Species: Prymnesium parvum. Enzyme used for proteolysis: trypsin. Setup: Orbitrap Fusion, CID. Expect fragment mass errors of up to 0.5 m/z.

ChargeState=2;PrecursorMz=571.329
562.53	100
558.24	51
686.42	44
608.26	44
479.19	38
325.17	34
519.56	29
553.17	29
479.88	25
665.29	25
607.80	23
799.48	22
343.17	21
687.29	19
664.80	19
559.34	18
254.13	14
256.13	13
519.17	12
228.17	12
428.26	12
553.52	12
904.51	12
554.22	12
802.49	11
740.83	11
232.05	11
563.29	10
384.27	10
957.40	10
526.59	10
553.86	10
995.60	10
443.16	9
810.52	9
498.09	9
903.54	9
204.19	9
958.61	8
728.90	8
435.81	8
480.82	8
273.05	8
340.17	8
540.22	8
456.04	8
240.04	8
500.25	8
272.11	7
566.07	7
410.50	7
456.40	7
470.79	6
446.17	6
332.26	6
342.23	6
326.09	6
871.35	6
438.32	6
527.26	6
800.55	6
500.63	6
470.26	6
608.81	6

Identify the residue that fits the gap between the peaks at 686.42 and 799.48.
The match is leucine or isoleucine (L/I): gap 113.06, residue mass 113.08.

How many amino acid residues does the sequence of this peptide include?
Residues: 11.

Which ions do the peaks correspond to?
- precursor-H2O++, 562.53
- y5, 558.24
- y6, 686.42
- y9++, 479.19
- b4-H2O, 325.17
- y7, 799.48
- b4, 343.17
- y6 isotope, 687.29
- y5 isotope, 559.34
- b3-H2O, 254.13
- y9, 957.40
- b10, 995.60
- y4-H2O, 443.16
- b8, 810.52
- y8++, 435.81
- y5-H2O, 540.22
- b3, 272.11
- b5, 456.40
- y3, 332.26
- b5-H2O, 438.32
- y7 isotope, 800.55

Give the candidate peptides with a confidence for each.
ALSAIKPENAK, 99%

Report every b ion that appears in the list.
b3, b4, b5, b8 and b10.

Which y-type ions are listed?
y3, y5, y6, y7, y8 and y9.

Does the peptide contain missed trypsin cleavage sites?
It has none.